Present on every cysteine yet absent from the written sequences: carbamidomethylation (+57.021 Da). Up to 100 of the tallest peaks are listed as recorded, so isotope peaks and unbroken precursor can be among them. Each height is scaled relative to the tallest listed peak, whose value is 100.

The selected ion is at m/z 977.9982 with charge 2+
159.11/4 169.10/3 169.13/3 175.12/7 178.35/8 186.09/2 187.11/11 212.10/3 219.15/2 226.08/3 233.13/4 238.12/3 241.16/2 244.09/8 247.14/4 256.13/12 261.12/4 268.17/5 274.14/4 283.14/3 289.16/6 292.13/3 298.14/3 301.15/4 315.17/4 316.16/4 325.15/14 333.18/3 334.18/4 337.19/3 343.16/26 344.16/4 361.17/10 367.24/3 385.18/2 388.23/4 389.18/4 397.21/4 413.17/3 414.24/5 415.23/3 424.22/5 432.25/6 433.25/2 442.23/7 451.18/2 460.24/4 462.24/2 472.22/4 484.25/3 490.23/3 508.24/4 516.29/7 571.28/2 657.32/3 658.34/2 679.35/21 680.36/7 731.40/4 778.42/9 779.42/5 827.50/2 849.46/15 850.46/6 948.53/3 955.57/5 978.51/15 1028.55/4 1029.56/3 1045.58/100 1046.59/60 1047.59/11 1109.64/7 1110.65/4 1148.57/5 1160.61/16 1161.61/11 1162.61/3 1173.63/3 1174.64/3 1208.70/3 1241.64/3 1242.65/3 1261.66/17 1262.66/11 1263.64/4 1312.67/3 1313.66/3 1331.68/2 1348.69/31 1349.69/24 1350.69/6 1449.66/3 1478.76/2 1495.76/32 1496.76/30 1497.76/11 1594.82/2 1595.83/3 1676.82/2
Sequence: VSSSVFSTDPVAVYQVNR
Confidence: 0.99
Mods: none | Elemental formula: C86H135N23O29 | Calculated monoisotopic mass: 1953.9796 Da | Error: +1.1 ppm | Matched intensity: 75% | Cleavages seen: 16 of 17 | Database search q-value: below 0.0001 | Stretches of unproven order: V1-S2
Marked peaks: 1045.58 [y9]; 1046.59 [y9 isotope]; 1495.76 [y13]; 1348.69 [y12]; 1496.76 [y13 isotope]; 343.16 [b4-H2O]; 1349.69 [y12 isotope]; 679.35 [y5]; 1261.66 [y11]; 1160.61 [y10]; 849.46 [y7]; 256.13 [b3-H2O]; 1262.66 [y11 isotope]; 1047.59 [y9 2nd isotope]; 1161.61 [y10 isotope]; 1497.76 [y13 2nd isotope]; 187.11 [b2]; 361.17 [b4]; 778.42 [y6]; 442.23 [b5-H2O]; 175.12 [y1]; 680.36 [y5 isotope]; 516.29 [y4]; 289.16 [y2]; 432.25 [a5]; 850.46 [y7 isotope]; 1350.69 [y12 2nd isotope]; 268.17 [internal PVA]; 779.42 [y6 isotope]; 334.18 [internal SVF]; 159.11 [a2]; 316.16 [internal SVF-H2O]; 1028.55 [y9-NH3]; 388.23 [y3]; 247.14 [internal VF]; 344.16 [b4-H2O isotope]; 460.24 [b5]; 274.14 [b3]; 948.53 [y8]; 1162.61 [y10 2nd isotope]; 292.13 [internal YQ]; 169.10 [b2-H2O]; 1595.83 [y14 isotope]; 367.24 [internal PVAV]; 333.18 [a4]; 1029.56 [y9-NH3 isotope]; 1594.82 [y14]; 462.24 [internal AVYQ]; 451.18 [internal FSTD]; 219.15 [internal VF-CO]; 433.25 [internal VAVY]

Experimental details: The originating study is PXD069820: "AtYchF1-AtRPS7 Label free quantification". Sample: Arabidopsis thaliana. Conditions of this sample: material: whole seedlings; time: 11 days old. Enzyme used for proteolysis: trypsin. Fragmentation: HCD; instrument: Orbitrap Fusion Lumos.